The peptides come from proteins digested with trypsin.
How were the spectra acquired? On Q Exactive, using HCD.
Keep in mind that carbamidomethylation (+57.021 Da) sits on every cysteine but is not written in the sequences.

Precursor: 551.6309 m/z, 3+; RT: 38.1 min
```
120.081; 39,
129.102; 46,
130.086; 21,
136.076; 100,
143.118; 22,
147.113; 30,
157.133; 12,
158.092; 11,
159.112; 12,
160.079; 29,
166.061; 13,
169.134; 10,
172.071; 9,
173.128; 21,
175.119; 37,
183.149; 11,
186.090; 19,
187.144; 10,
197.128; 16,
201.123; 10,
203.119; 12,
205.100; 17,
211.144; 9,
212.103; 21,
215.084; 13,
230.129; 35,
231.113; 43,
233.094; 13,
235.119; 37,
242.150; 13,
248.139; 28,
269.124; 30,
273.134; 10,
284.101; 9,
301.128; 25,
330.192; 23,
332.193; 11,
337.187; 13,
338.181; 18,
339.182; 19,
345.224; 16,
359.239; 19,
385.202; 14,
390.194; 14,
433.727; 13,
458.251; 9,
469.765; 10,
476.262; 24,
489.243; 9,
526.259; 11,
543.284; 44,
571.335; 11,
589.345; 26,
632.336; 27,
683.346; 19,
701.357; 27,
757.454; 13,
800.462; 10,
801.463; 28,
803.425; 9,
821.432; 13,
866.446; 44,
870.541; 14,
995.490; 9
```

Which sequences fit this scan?
#1 HPLQLYSLGTPNGQK, probability 99%

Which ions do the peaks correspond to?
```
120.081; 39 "unassigned",
129.102; 46 "y1-H2O",
130.086; 21 "y1-NH3",
136.076; 100 "imm Y",
143.118; 22 "unassigned",
147.113; 30 "y1",
157.133; 12 "unassigned",
158.092; 11 "unassigned",
159.112; 12 "unassigned",
160.079; 29 "unassigned",
166.061; 13 "unassigned",
169.134; 10 "unassigned",
172.071; 9 "unassigned",
173.128; 21 "unassigned",
175.119; 37 "unassigned",
183.149; 11 "unassigned",
186.090; 19 "unassigned",
187.144; 10 "unassigned",
197.128; 16 "unassigned",
201.123; 10 "unassigned",
203.119; 12 "unassigned",
205.100; 17 "unassigned",
211.144; 9 "unassigned",
212.103; 21 "unassigned",
215.084; 13 "unassigned",
230.129; 35 "unassigned",
231.113; 43 "unassigned",
233.094; 13 "unassigned",
235.119; 37 "b2",
242.150; 13 "unassigned",
248.139; 28 "unassigned",
269.124; 30 "int PNG",
273.134; 10 "unassigned",
284.101; 9 "unassigned",
301.128; 25 "unassigned",
330.192; 23 "b3-H2O",
332.193; 11 "y3",
337.187; 13 "unassigned",
338.181; 18 "unassigned",
339.182; 19 "unassigned",
345.224; 16 "unassigned",
359.239; 19 "unassigned",
385.202; 14 "unassigned",
390.194; 14 "unassigned",
433.727; 13 "unassigned",
458.251; 9 "b4-H2O",
469.765; 10 "unassigned",
476.262; 24 "b4",
489.243; 9 "unassigned",
526.259; 11 "y5-NH3",
543.284; 44 "y5",
571.335; 11 "b5-H2O",
589.345; 26 "b5",
632.336; 27 "unassigned",
683.346; 19 "y7-H2O",
701.357; 27 "y7",
757.454; 13 "unassigned",
800.462; 10 "unassigned",
801.463; 28 "unassigned",
803.425; 9 "unassigned",
821.432; 13 "b7-H2O",
866.446; 44 "unassigned",
870.541; 14 "unassigned",
995.490; 9 "unassigned"
```
Further peaks fit a co-eluting peptide: QFPNGIEPHGTDALR (3+, m/z 551.28): 175.119 (y1) | 359.239 (y3) | 632.336 (y6) | 866.446 (y8) | 995.490 (y9)